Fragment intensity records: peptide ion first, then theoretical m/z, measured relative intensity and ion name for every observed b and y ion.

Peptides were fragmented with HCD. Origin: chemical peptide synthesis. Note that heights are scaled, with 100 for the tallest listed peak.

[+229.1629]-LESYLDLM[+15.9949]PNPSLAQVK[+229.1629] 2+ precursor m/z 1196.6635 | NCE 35
343.254(19) [b1]|376.276(52) [y1]|472.297(28) [b2]|
475.344(25) [y2]|559.329(25) [b3]|603.403(22) [y3]|
674.440(28) [y4]|722.392(36) [b4]|787.524(11) [y5]|
835.476(25) [b5]|950.503(100) [b6]|971.609(54) [y7]|
1063.587(52) [b7]|1085.652(5) [y8]|1182.704(61) [y9]|
1210.623(26) [b8]|1329.740(5) [y10]|1421.718(6) [b10]|
1442.824(4) [y11]|1557.851(3) [y12]

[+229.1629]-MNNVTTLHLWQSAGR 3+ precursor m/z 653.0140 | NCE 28
390.210(10) [y4]|477.749(50) [y8 2+]|518.268(20) [y5]|
570.805(80) [b8 2+]|589.297(20) [b3]|627.347(60) [b9 2+]|
688.365(10) [b4]|704.347(100) [y6]|784.416(10) [b11 2+]|
817.432(70) [y7]|890.460(20) [b6]|954.490(40) [y8]|
1003.544(40) [b7]

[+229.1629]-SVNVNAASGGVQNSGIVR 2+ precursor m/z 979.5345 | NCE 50
175.119(42) [y1]|274.187(5) [y2]|317.202(100) [b1]|
387.271(3) [y3]|416.271(38) [b2]|444.293(5) [y4]|
530.314(69) [b3]|531.325(13) [y5]|629.382(20) [b4]|
645.368(2) [y6]|743.425(20) [b5]|814.462(7) [b6]|
885.499(3) [b7]|972.531(1) [b8]|986.538(1) [y10]|
1029.553(1) [b9]|1073.570(1) [y11]|1086.574(2) [b10]

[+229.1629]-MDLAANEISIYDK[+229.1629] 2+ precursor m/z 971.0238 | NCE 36
361.211(18) [b1]|376.276(92) [y1]|476.238(100) [b2]|
491.303(19) [y2]|589.322(39) [b3]|654.366(35) [y3]|
660.359(50) [b4]|731.396(27) [b5]|767.450(12) [y4]|
845.439(23) [b6]|854.482(30) [y5]|967.566(13) [y6]|
974.481(42) [b7]|1087.566(17) [b8]|1096.609(7) [y7]|
1174.598(14) [b9]|1210.652(9) [y8]|1281.689(9) [y9]|
1287.682(4) [b10]|1352.726(7) [y10]|1450.745(3) [b11]|
1465.810(6) [y11]|1565.772(7) [b12]|1580.837(3) [y12]

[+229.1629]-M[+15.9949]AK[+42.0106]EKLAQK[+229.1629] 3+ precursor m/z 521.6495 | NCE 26
252.671(2) [y2 2+]|288.189(2) [y3 2+]|344.731(2) [y4 2+]|
376.276(34) [y1]|438.247(58) [b5 2+]|494.789(60) [b6 2+]|
504.334(100) [y2]|530.307(50) [b7 2+]|558.353(2) [y7 2+]|
575.371(68) [y3]|594.336(10) [b8 2+]|688.456(22) [y4]|
1059.607(1) [b7]

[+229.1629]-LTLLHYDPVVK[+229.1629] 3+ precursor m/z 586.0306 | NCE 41
336.236(2) [y4 2+]|343.254(12) [b1]|376.276(39) [y1]|
404.268(12) [b5 2+]|444.302(36) [b2]|475.344(48) [y2]|
485.800(2) [b6 2+]|543.313(17) [b7 2+]|543.811(8) [y7 2+]|
557.386(80) [b3]|574.413(15) [y3]|670.470(100) [b4]|
671.465(92) [y4]|786.492(8) [y5]|807.529(6) [b5]|
949.556(3) [y6]|1085.619(2) [b7]

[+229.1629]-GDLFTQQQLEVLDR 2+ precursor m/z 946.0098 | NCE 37
175.119(93) [y1]|287.192(10) [b1]|290.146(9) [y2]|
402.219(100) [b2]|403.230(17) [y3]|502.298(31) [y4]|
515.303(35) [b3]|631.341(12) [y5]|662.371(49) [b4]|
744.425(12) [y6]|745.404(11) [y12 2+]|763.419(29) [b5]|
872.484(9) [y7]|891.477(31) [b6]|1000.542(12) [y8]|
1019.536(23) [b7]|1128.601(12) [y9]|1147.594(21) [b8]|
1229.648(23) [y10]|1260.679(9) [b9]|1376.717(18) [y11]|
1389.721(13) [b10]|1488.790(5) [b11]|1489.801(29) [y12]|
1601.874(2) [b12]|1604.828(4) [y13]|1716.901(11) [b13]

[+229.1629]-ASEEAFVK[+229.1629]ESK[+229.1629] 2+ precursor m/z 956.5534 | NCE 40
301.207(88) [b1]|376.276(52) [y1]|388.239(50) [b2]|
463.308(84) [y2]|517.282(66) [b3]|524.842(7) [y5 2+]|
592.350(47) [y3]|598.376(7) [y6 2+]|633.895(15) [y7 2+]|
646.325(100) [b4]|660.882(11) [b8 2+]|698.416(5) [y8 2+]|
717.362(98) [b5]|725.403(9) [b9 2+]|762.937(3) [y9 2+]|
768.919(3) [b10 2+]|806.453(6) [y10 2+]|864.430(77) [b6]|
949.608(42) [y4]|963.498(40) [b7]|1048.677(17) [y5]|
1195.745(13) [y6]|1266.782(12) [y7]|1320.756(13) [b8]|
1395.825(8) [y8]|1449.799(8) [b9]|1524.867(3) [y9]|
1536.831(3) [b10]|1611.899(4) [y10]

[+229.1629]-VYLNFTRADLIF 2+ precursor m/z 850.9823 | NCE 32
166.086(2) [y1]|279.170(4) [y2]|329.239(34) [b1]|
492.302(16) [b2]|562.327(9) [b7 2+]|597.845(2) [b8 2+]|
605.386(12) [b3]|655.359(100) [b9 2+]|711.901(44) [b10 2+]|
719.429(12) [b4]|734.420(2) [y6]|768.443(53) [b11 2+]|
835.467(4) [y7]|866.497(10) [b5]|967.545(5) [b6]|
982.536(4) [y8]|1096.579(8) [y9]|1209.663(9) [y10]|
1309.710(3) [b9]|1372.726(23) [y11]|1422.794(2) [b10]

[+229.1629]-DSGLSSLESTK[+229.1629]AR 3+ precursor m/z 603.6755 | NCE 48
175.119(100) [y1]|246.156(10) [y2]|345.197(37) [b1]|
396.250(10) [y5 2+]|432.229(23) [b2]|489.251(79) [b3]|
517.314(4) [y7 2+]|602.335(41) [b4]|604.346(4) [y9 2+]|
689.367(30) [b5]|732.915(4) [y12 2+]|776.399(24) [b6]|
791.494(12) [y5]|889.483(6) [b7]|920.536(5) [y6]|
1018.525(5) [b8]|1120.652(6) [y8]|1207.684(7) [y9]